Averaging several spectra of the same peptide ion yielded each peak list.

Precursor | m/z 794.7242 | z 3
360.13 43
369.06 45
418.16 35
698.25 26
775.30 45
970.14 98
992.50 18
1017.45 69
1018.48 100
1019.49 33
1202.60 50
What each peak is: {"y4+": 360.13, "y18++": 970.14}
Top hit: AGLSDPNRPIASFM(+15.99)FM(+15.99)GPTGVGK
Match probability: 0.60

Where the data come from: The material is from Zea mays. Fragmentation type: HCD. Fragment masses are of low resolution, good to about 0.5 m/z.